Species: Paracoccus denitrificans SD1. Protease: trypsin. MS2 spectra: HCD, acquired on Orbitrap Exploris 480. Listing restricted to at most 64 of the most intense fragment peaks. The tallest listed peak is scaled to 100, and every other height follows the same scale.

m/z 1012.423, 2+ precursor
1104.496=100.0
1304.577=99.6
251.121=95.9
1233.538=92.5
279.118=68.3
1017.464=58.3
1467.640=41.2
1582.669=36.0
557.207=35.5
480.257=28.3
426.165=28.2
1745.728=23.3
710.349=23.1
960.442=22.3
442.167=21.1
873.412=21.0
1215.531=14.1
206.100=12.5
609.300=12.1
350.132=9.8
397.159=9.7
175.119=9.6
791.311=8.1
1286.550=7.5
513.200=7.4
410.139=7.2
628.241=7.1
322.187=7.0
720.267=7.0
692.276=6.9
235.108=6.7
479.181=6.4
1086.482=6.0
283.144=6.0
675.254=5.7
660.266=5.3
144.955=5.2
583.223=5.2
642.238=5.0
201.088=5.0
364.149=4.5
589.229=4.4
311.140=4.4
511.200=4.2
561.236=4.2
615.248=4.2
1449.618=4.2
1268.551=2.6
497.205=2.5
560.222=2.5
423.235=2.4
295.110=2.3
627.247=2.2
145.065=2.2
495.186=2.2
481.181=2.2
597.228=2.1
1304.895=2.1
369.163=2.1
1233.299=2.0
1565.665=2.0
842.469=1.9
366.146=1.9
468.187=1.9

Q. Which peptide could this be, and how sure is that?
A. MFYDYAESGSYTEGTFR
Certainty: 99%
Next best: none found

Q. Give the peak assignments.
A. {"175.12": "y1", "201.09": "internal AE", "235.11": "internal YA", "251.12": "a2", "279.12": "b2", "283.14": "internal FY-CO", "311.14": "internal FY", "322.19": "y2", "364.15": "internal YAE", "423.24": "y3", "426.17": "internal FYD", "479.18": "internal DYAE", "480.26": "y4", "513.20": "internal YDYA", "557.21": "b4", "589.23": "internal FYDY", "609.30": "y5", "692.28": "a5", "710.35": "y6", "720.27": "b5", "791.31": "b6", "873.41": "y7", "960.44": "y8", "1017.46": "y9", "1086.48": "y10-H2O", "1104.50": "y10", "1215.53": "y11-H2O", "1233.54": "y11", "1304.58": "y12", "1449.62": "y13-H2O", "1467.64": "y13", "1582.67": "y14", "1745.73": "y15"}